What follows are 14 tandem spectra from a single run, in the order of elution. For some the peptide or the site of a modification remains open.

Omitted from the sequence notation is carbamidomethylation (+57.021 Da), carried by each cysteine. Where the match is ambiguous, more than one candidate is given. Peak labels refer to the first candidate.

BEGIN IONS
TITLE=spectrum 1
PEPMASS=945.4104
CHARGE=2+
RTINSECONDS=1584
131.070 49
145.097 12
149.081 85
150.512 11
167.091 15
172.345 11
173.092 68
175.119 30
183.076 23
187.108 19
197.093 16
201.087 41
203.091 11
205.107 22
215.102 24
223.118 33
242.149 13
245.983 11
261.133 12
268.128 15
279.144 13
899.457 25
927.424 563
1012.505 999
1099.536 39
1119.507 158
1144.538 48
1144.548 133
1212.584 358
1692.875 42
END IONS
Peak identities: nothing assigned
Interpretation: no peptide assigned

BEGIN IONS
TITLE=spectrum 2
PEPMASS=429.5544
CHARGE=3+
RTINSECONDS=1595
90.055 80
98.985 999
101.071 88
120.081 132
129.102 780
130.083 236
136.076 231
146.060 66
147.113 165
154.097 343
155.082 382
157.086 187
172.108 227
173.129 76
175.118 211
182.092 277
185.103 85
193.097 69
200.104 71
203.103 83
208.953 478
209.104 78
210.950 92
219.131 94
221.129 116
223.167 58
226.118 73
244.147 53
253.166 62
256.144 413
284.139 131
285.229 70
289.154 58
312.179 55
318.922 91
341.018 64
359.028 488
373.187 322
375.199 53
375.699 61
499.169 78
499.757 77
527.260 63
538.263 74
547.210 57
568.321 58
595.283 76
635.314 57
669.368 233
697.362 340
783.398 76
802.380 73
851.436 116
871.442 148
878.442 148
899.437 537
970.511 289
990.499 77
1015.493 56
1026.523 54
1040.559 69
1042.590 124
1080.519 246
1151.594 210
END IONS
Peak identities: nothing assigned
Interpretation: none found

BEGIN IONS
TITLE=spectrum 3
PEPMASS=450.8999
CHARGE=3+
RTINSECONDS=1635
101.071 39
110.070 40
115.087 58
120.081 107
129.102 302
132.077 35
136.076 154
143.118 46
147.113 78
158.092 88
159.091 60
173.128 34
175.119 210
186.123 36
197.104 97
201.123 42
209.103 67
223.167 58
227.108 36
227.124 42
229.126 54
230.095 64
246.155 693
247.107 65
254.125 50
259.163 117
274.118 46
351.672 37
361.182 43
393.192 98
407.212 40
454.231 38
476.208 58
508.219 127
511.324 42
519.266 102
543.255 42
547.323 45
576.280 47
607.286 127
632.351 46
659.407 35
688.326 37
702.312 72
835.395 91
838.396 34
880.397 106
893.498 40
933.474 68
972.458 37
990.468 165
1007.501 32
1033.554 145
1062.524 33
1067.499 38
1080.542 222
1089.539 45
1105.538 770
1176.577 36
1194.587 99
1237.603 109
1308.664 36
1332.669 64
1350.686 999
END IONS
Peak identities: nothing assigned
Interpretation: no confident match

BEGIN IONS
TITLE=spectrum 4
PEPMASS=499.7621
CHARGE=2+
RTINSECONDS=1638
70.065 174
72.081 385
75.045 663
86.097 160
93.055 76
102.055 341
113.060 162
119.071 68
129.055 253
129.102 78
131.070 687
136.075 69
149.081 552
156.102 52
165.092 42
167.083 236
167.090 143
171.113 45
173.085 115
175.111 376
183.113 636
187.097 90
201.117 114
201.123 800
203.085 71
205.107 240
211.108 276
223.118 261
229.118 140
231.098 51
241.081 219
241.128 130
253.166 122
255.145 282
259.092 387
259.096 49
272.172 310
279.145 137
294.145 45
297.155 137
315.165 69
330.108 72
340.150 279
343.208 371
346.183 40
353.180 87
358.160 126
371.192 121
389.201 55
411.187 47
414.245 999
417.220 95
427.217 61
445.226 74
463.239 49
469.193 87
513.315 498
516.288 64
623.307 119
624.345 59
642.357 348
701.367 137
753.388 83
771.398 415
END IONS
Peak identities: nothing assigned
Interpretation: not identified

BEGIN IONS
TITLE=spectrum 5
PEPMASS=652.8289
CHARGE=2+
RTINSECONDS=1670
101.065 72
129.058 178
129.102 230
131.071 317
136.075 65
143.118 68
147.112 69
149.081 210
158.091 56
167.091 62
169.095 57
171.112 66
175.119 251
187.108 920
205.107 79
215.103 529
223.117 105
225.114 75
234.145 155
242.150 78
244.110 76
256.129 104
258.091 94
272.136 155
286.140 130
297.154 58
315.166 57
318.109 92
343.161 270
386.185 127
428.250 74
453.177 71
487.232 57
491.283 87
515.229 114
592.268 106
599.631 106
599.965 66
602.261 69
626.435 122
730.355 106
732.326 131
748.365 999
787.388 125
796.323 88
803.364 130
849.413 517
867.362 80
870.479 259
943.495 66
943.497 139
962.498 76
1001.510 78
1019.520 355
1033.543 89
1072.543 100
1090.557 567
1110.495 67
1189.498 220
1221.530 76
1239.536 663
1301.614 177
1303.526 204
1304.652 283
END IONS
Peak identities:
- 158.091: y1-NH3
- 175.119: y1
- 272.136: y2-NH3
- 286.140: b3
- 487.232: y4-H2O
- 592.268: y5
- 849.413: y7
- 1001.510: y9-H2O
- 1019.520: y9
- 1304.652: precursor
Interpretation: SPTAVKESSENR (confidence 35%)

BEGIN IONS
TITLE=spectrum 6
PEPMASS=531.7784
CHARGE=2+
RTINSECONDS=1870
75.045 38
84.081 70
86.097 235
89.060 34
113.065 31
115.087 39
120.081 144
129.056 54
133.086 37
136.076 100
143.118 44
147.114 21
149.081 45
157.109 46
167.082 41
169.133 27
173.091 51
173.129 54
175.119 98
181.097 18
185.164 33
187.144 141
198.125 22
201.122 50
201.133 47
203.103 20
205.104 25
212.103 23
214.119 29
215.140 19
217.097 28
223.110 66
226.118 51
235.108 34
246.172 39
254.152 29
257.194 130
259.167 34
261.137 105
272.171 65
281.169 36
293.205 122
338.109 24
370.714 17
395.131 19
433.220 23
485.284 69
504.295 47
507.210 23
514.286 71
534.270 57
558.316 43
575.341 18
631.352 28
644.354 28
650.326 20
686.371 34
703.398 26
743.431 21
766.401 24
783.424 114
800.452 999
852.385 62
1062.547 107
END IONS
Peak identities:
- 120.081: imm F
- 157.109: y1-H2O
- 175.119: y1
- 235.108: a2
- 272.171: y2
- 558.316: y4-NH3
- 575.341: y4
- 686.371: y5-NH3
- 703.398: y5
- 783.424: y6-NH3
- 800.452: y6
- 1062.547: precursor
Interpretation: FDPQFRPR (confidence 85%)
Modified residues: none

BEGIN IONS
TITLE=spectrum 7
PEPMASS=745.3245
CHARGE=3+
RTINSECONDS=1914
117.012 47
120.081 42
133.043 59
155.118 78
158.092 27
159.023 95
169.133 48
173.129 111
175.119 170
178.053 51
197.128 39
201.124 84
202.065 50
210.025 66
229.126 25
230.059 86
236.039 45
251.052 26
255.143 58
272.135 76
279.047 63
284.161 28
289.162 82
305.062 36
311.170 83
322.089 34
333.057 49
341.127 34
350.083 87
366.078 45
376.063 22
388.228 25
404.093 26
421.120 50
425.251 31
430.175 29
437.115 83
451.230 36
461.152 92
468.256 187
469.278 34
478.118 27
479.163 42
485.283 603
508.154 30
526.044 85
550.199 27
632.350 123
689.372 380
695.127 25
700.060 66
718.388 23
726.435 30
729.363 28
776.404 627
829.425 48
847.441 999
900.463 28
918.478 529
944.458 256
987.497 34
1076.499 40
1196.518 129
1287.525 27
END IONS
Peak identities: nothing assigned
Interpretation: unassigned

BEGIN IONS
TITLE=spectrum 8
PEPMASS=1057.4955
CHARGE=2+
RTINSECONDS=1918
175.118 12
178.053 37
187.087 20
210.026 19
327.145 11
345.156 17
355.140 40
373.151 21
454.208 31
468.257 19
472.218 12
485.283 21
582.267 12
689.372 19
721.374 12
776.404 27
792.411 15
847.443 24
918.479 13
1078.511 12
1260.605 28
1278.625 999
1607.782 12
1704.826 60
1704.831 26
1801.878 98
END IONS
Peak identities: nothing assigned
Interpretation: unknown

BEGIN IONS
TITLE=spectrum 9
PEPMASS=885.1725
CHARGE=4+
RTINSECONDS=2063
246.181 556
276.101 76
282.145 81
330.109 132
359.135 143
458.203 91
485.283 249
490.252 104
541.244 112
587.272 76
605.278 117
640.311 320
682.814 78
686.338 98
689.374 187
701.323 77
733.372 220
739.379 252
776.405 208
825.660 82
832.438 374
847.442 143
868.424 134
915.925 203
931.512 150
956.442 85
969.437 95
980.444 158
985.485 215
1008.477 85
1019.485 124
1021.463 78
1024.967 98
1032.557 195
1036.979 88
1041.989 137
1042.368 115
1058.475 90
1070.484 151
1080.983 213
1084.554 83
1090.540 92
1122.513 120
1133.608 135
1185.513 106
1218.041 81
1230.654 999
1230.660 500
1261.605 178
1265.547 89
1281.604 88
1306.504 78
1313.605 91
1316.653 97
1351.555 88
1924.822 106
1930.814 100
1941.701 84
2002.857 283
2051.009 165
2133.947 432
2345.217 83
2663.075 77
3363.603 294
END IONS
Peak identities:
- 246.181: y2
- 282.145: SPP internal
- 490.252: y4
- 541.244: PPM[Oxidation]QA internal
- 587.272: y5-H2O
- 605.278: y5
- 640.311: PPM[Oxidation]QAV internal
- 733.372: y6
- 832.438: y7
- 931.512: y8
- 1032.557: y9
- 1080.983: b21-H2O^2
- 1133.608: y10
- 1230.660: y11
- 2051.009: y19
- 3363.603: y31
Interpretation: SSPPM[Oxidation]QAVVESDDKSTTLDSSEPTTVVKDEDVK (confidence 90%)
Modified residues: oxidation on M5
Protein: Uncharacterized protein (LOC112296090, A0A2K1IYQ9)
Position in protein: 69-101

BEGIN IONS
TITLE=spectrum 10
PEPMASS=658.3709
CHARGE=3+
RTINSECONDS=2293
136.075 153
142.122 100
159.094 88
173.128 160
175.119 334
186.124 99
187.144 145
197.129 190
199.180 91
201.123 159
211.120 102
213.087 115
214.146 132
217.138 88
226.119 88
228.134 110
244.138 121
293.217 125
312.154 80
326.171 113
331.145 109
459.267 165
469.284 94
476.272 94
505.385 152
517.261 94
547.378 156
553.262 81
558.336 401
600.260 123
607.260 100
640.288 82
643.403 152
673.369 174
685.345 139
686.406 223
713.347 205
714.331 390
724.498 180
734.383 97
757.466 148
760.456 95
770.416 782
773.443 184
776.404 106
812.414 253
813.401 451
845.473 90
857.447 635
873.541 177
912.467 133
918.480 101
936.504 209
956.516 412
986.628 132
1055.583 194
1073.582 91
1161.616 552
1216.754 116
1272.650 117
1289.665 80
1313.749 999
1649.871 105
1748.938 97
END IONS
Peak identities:
- 136.075: imm Y
- 187.144: a2
- 197.129: b2-H2O
- 326.171: b3-H2O
- 476.272: y4
- 686.406: y6
- 773.443: y7
- 936.504: y8
- 1161.616: y10
- 1272.650: y11-NH3
- 1289.665: y11
Interpretation: LTEVLKQPQYSPISIEK (confidence 90%)
Modified residues: none
Protein: ATP synthase subunit alpha (atp1, Q1XGA4)
Position in protein: 431-447

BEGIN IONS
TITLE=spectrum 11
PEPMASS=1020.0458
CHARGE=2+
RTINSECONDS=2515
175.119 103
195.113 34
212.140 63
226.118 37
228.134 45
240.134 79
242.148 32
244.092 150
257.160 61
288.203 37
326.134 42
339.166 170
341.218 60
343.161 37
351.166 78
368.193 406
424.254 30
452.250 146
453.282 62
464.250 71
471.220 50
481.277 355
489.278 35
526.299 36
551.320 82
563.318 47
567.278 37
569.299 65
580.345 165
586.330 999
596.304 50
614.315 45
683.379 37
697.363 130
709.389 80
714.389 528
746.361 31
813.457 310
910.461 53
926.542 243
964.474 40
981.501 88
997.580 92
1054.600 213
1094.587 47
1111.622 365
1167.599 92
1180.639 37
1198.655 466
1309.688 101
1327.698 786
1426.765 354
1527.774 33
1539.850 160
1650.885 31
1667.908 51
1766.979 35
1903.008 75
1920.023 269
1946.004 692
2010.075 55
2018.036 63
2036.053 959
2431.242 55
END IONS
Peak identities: nothing assigned
Interpretation: unassigned

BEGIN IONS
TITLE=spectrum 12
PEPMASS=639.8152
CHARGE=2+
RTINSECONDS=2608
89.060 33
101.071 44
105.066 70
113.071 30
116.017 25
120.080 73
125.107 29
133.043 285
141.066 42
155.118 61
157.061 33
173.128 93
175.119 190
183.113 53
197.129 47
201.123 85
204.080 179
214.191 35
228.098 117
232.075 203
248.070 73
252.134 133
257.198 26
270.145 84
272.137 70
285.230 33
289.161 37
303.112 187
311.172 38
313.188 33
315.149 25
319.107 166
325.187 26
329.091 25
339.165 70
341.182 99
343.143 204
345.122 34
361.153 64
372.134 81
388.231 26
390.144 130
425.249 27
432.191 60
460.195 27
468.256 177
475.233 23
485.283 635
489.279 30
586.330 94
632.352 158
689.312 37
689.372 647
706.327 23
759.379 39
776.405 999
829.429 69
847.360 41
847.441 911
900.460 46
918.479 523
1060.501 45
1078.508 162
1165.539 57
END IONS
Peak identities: nothing assigned
Interpretation: unknown

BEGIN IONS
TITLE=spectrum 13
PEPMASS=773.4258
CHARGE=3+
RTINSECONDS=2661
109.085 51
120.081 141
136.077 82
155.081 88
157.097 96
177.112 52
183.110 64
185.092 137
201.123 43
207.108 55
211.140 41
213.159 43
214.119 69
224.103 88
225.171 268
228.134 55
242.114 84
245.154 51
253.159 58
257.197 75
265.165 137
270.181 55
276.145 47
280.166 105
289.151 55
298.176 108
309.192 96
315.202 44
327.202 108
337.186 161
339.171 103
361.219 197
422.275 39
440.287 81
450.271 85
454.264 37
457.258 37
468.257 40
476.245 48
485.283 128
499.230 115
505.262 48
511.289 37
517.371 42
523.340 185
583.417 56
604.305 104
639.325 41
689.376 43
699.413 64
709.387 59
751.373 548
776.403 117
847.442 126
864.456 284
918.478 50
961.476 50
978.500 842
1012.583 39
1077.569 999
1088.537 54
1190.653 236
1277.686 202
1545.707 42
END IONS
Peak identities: nothing assigned
Interpretation: no peptide assigned

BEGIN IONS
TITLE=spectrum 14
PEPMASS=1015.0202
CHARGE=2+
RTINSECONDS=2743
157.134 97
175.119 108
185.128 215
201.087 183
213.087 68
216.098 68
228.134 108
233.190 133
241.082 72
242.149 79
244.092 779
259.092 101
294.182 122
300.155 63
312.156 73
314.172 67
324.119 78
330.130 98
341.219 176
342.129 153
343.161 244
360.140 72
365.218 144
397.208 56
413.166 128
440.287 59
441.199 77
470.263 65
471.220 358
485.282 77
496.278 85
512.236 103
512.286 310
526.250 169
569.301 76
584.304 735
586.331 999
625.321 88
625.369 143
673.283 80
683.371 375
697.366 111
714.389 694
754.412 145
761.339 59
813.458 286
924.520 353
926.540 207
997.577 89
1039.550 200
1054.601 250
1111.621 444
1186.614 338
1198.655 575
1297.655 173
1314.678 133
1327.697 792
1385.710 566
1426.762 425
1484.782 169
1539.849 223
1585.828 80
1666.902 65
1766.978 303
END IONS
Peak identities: nothing assigned
Interpretation: unidentified
Some peaks fit a peptide that may have been co-isolated: LAEETVAQFDGLEIFAFK (2+), giving b2 185.128, y2 294.182, b3 314.172, y3 365.218, y4 512.286, y5 625.369, y6 754.412, y8 924.520, y9 1039.550, y10 1186.614, y11 1314.678, y12 1385.710, y13 1484.782, y14 1585.828

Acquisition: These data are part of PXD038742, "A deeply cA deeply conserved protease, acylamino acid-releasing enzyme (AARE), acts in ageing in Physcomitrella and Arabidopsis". Protonema extracts; anti-GFP (GFP-Trap) immunoprecipitation of Citrine-tagged AARE; SDS-PAGE band excision or on-bead trypsin digestion, C18 StageTips; nanoLC-MS/MS on Orbitrap Q Exactive Plus; Mascot and MaxQuant label-free quantification. The sample: organism: Physcomitrella patens. Protease for the digest: trypsin.